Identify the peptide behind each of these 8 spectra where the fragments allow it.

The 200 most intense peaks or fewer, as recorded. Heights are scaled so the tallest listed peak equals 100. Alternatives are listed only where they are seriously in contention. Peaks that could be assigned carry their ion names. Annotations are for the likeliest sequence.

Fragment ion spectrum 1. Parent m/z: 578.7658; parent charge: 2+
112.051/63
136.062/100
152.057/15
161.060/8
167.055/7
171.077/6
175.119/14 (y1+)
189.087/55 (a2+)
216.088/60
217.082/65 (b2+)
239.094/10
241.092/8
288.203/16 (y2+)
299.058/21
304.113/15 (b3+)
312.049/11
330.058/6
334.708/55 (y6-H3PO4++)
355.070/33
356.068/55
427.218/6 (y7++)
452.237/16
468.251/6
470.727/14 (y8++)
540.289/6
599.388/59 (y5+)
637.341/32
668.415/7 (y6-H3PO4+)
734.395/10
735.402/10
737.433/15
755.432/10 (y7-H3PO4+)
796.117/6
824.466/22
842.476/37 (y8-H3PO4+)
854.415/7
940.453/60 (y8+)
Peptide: SESSS(ph)PTIIR (95%)
Molecular formula: C44H78N13O21P | Theoretical neutral mass: 1155.5173 Da | Intensity explained: 44% | Source protein: non-specific protein-tyrosine kinase (A0A913XDT8) | Organism: Exaiptasia diaphana

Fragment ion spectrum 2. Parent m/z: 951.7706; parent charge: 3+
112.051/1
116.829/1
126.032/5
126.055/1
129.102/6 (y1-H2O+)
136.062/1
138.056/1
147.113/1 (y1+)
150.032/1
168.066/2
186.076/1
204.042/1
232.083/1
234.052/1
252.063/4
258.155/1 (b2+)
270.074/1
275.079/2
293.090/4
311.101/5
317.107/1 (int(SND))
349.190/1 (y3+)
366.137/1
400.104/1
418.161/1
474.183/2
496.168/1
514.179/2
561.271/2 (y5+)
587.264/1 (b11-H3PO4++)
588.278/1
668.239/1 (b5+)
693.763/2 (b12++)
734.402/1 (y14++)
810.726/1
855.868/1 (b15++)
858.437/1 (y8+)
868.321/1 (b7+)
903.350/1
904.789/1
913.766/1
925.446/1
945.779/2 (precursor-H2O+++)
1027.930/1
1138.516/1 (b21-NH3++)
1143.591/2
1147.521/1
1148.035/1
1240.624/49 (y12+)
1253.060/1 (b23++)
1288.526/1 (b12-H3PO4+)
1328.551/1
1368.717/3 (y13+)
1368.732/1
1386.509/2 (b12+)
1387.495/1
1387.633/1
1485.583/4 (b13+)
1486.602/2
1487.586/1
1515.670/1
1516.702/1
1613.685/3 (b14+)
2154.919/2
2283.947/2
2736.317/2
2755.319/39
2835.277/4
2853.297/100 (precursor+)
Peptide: RTS(ph)QDAETTSNDVKPPSTPVTPDMAK (60%) or RT(ph)SQDAETTSNDVKPPSTPVTPDMAK (25%)

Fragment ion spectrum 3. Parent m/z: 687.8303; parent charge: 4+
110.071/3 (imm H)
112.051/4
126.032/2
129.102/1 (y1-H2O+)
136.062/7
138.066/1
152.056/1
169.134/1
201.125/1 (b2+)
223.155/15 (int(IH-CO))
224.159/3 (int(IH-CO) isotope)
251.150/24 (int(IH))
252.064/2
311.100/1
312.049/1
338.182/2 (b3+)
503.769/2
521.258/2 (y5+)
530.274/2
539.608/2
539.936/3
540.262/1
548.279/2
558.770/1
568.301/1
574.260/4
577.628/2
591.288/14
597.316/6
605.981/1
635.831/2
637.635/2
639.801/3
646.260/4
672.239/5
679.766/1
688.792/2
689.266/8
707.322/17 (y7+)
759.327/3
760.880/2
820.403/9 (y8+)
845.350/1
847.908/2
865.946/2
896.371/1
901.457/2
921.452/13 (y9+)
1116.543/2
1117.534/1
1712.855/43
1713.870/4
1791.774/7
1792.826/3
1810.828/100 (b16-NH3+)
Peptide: ISHVSVIHKS(ph)PANS(ph)PLTIDAGSETK (60%) or ISHVS(ph)VIHKSPANS(ph)PLTIDAGSETK (20%) or ISHVS(ph)VIHKS(ph)PANSPLTIDAGSETK (10%)
Source protein: Sterile alpha motif domain-containing protein 11 (A0A913Y8Z0) | Organism: Exaiptasia diaphana

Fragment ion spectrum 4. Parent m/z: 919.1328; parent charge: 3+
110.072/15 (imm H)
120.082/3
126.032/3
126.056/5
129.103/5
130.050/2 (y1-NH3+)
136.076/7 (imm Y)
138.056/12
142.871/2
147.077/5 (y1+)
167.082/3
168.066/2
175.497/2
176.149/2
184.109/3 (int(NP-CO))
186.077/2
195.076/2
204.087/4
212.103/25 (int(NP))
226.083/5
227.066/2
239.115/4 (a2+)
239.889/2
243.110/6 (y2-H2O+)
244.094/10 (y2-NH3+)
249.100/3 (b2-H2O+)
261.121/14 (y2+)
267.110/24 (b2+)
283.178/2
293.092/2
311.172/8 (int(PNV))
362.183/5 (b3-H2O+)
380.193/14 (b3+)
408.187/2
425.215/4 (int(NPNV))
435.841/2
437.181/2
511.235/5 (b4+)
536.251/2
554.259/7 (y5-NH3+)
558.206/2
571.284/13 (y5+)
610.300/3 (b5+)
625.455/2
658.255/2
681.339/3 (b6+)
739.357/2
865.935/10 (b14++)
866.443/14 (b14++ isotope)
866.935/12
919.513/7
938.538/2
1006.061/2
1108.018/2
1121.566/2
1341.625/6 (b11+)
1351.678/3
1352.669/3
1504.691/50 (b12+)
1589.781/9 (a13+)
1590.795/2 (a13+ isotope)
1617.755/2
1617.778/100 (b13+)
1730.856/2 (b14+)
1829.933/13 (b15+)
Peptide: HEIMVAPDREYYLIVIQNPNVNQ (99%)
Molecular formula: C123H191N33O37S | Theoretical neutral mass: 2754.3799 Da | Intensity explained: 79% | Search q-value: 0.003 | Source protein: Roadblock/LAMTOR2 domain-containing protein (A0A913Y7P0) | Organism: Exaiptasia diaphana

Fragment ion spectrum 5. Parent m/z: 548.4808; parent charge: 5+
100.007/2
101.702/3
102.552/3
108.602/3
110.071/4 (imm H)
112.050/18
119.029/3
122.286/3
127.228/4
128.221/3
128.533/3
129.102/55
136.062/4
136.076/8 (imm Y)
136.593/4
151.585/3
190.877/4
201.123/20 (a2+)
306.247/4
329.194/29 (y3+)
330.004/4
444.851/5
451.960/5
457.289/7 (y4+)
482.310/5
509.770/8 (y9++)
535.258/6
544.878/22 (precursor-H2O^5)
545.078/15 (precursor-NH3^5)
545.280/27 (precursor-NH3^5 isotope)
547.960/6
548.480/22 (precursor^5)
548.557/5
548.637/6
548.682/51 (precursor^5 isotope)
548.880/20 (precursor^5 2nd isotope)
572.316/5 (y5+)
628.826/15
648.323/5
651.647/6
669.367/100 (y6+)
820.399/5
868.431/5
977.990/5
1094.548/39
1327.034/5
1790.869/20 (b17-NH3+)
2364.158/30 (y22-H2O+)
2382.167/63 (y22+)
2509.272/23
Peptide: DIKPEIKDNGDGTHTVSYVPDKPGR (90%)
Molecular formula: C118H188N34O41 | Theoretical neutral mass: 2737.3671 Da | Intensity explained: 63% | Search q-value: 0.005 | Source protein: Calponin-homology (CH) domain-containing protein (A0A913WYH0) | Organism: Exaiptasia diaphana

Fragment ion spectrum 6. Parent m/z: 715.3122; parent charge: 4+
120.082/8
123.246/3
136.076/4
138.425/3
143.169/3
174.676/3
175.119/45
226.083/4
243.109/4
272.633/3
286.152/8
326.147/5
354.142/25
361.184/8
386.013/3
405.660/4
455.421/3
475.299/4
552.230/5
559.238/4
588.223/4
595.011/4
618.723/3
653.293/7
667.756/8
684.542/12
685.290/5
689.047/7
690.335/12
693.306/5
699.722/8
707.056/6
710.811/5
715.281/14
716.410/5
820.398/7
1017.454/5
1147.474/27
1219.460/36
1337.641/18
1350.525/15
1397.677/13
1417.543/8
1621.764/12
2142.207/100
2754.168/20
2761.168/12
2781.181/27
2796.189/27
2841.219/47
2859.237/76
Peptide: not identified

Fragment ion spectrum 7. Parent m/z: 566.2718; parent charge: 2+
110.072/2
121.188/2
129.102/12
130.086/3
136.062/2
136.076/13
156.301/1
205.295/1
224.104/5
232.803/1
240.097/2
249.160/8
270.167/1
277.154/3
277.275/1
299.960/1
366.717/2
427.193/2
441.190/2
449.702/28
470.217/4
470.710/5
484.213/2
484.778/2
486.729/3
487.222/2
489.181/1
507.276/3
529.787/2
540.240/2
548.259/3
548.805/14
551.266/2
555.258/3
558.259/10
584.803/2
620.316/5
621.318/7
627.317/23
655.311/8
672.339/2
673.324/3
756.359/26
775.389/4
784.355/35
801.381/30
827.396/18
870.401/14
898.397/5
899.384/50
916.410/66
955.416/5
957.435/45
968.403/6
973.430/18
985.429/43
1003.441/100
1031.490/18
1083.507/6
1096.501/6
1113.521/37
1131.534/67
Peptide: unassigned

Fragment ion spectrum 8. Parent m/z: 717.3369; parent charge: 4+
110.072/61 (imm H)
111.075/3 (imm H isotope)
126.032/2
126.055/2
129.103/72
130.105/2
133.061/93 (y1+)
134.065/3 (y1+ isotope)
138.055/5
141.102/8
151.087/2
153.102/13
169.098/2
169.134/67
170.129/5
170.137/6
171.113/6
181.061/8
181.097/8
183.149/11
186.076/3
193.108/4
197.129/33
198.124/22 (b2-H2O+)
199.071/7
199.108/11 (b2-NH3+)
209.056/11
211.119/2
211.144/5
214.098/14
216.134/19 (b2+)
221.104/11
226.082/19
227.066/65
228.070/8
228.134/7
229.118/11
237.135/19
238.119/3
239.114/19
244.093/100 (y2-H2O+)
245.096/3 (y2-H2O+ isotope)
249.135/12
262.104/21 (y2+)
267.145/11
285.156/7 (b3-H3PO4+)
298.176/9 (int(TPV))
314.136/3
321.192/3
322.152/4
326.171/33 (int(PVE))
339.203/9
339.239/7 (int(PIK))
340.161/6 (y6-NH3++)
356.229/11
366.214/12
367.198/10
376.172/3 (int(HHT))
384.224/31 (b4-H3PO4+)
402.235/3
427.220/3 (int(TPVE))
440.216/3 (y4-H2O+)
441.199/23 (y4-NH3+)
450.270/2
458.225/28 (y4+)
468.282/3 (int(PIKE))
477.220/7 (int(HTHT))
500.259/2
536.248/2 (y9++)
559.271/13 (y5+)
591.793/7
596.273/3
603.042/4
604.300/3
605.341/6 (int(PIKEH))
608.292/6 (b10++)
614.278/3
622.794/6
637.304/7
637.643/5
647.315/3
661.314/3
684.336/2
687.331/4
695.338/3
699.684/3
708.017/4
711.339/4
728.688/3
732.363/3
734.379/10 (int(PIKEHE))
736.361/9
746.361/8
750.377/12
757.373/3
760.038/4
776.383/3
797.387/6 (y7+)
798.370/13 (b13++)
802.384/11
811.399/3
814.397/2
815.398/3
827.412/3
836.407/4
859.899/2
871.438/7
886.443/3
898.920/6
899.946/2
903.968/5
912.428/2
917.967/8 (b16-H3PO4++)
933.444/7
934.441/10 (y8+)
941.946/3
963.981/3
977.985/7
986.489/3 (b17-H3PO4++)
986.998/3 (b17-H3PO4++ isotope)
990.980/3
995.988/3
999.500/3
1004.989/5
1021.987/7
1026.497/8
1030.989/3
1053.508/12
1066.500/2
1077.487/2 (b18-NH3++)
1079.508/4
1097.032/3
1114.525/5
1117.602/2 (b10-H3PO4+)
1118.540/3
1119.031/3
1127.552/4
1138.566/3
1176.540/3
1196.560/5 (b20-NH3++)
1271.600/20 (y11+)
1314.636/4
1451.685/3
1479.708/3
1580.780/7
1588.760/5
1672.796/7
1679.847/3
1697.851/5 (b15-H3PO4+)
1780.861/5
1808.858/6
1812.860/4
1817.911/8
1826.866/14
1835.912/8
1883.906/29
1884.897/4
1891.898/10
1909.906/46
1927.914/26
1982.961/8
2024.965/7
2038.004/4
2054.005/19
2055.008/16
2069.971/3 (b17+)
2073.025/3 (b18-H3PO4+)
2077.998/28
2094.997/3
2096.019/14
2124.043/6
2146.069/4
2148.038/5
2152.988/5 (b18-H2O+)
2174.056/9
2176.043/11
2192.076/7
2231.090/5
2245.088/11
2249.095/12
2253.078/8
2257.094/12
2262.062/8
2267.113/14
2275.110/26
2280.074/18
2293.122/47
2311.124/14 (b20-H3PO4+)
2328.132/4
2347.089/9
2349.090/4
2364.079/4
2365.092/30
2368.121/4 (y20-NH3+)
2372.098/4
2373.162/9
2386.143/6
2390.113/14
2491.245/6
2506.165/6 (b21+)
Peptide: KSS(ph)VPIKEHEHQDTVHHTHTPVEN (98%)
Molecular formula: C119H185N38O43P | Theoretical neutral mass: 2865.3195 Da | Intensity explained: 32% | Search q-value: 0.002 | Source protein: Alpha-endosulfine (A0A913XP17) | Organism: Exaiptasia diaphana

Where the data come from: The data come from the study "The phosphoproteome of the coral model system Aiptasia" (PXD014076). Organism(s): Exaiptasia diaphana. Digest: trypsin. Fragments with a clear isotope pattern were recalculated as singly charged ions.